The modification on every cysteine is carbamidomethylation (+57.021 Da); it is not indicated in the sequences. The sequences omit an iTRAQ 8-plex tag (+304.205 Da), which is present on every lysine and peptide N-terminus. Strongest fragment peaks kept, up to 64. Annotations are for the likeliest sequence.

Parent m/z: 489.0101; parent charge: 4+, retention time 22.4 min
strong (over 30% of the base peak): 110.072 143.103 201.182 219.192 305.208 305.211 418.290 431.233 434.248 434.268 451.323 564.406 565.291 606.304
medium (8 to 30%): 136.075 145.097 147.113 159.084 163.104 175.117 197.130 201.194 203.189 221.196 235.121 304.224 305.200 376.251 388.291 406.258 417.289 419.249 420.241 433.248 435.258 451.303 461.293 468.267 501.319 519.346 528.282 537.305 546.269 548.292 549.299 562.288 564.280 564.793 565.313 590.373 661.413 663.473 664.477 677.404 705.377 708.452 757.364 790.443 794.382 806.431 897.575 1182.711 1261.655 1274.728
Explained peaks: 175.117 y1; 305.208 cleaved tag; 406.258 a1; 431.233 y4; 434.248 b1; 546.269 y5; 548.292 b2; 794.382 y7
Leading candidate: ENGVVADGITFDQGAR
Confidence: strong
Alternative assignments: n/a
Modified residues: only the fixed ones
Elemental formula: C76[13C]7H133N24[15N]O29
Mass error: +10.6 ppm
Intensity explained: 16%
Bond coverage: 6 of 15
Order not fixed by the main ion series: G3-I9, T10-F11, Q13-A15

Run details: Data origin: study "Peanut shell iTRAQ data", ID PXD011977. The sample under study is from Arachis hypogaea. The digest was prepared with trypsin. Note that the instrument was TripleTOF 5600.